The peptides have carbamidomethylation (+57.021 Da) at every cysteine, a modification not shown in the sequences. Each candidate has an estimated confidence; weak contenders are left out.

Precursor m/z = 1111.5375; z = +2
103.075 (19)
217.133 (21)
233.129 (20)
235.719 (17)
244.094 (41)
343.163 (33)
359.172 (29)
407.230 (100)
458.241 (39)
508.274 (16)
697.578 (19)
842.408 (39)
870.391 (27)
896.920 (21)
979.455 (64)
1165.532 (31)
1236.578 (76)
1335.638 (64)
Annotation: 407.230 [y3+ +PYK], 508.274 [y4+ +T], 842.408 [y7+ +GNY], 979.455 [y8+ +H], 1165.532 [y9+ +W], 1236.578 [y10+ +A], 1335.638 [y11+ +V], 244.094 [b2+ +QD], 343.163 [b3+ +V], 870.391 [b8-NH3+], 359.172 [int PFN], 458.241 [int PFNV]
Sequence: QDVSPFNVVAWHGNYTPYK
P(correct): 99%
Formula: C104H144N26O29
Theoretical neutral mass: 2221.0593 Da
Error: +0.5 ppm
Explained intensity: 83%
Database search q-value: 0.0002
Taxon: Homo sapiens

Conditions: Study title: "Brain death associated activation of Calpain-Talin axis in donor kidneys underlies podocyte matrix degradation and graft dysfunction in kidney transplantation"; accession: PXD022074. Origin (species): Homo sapiens. The sample: run type: fraction series; material: kidney cortex biopsy, pooled; fraction: gel slice 13. Proteolysis was carried out with trypsin. Measurements were performed with Q Exactive HF as the instrument.